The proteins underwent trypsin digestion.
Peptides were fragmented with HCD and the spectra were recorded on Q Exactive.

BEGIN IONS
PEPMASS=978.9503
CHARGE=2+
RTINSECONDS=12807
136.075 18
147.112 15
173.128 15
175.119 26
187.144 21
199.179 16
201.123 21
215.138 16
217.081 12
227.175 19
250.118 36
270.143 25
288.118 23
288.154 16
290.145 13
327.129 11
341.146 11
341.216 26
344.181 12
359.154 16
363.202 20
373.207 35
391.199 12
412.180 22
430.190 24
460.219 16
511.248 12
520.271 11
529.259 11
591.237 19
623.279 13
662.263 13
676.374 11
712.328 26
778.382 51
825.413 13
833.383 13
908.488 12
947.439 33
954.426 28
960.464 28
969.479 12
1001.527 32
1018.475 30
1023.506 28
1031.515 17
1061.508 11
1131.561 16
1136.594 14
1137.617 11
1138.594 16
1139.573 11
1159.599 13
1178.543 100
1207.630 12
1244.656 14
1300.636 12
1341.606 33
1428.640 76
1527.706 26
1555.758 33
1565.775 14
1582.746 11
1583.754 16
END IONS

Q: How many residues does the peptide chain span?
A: Number of residues: 17.

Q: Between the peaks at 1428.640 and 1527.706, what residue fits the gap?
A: The distance between the peaks is 99.066, which fits the residue mass of valine (V), 99.068.

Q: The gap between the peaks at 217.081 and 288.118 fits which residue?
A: The interval measures 71.037 and matches alanine (A), residue mass 71.037.

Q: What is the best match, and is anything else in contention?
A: SEAAAVSYPTFWDDLER
Chance of being right: 99%
Runners-up: nothing close

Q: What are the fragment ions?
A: immonium Y (136.08), y1 (175.12), b2 (217.08), b3 (288.12), b4-H2O (341.15), b4 (359.15), b5-H2O (412.18), b5 (430.19), b6-H2O (511.25), b6 (529.26), y6 (833.38), y9 (1178.54), y10 (1341.61), y11 (1428.64), y12 (1527.71)

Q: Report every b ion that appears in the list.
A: b2, b3, b4, b5 and b6.

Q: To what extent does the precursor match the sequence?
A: The m/z should be 978.9523 in theory, so the error is -2.1 ppm.

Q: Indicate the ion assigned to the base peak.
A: At m/z 1178.543 the ion is y9, which denotes the last 9 residues (PTFWDDLER), charge 1+.